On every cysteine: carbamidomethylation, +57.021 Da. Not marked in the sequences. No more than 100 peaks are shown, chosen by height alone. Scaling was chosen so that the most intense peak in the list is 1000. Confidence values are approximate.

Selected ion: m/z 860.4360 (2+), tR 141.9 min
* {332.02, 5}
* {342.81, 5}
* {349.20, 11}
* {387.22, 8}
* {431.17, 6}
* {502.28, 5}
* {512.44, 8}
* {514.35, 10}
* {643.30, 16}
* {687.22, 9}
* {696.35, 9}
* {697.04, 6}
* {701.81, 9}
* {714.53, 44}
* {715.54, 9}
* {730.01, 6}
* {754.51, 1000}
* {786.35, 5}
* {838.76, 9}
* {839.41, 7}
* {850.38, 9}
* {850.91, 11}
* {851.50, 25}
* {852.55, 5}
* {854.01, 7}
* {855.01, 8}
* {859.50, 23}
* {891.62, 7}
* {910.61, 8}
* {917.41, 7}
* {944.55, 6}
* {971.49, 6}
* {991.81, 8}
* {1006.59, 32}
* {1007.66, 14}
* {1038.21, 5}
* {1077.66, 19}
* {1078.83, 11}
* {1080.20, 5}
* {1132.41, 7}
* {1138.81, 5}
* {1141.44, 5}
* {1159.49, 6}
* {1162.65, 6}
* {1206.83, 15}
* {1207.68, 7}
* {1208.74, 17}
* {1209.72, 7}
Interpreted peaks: 714.53 [b7], 715.54 [b7 13C], 754.51 [y14^2], 851.50 [parent-18^2]
Peptide: LVPGFEAPVNLAYSSR [90%]
PTMs: none
Chemical formula: C79H122N20O23
Calculated monoisotopic mass: 1718.8992 Da
Mass error: -24.2 ppm
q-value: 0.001
Precursor neutral mass: 1718.857 Da
Residues whose order the peaks leave open: L1-V2, P3-A7, P8-R16

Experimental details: Organism: Desulfosarcina variabilis str. Montpellier. Sample details: strain: 3be13; material: cell pellet. Proteins were proteolysed with trypsin. Tandem mass spectra were obtained on Bruker Daltonics amaZon series. MS2 resolution: low (0.5 m/z tolerance).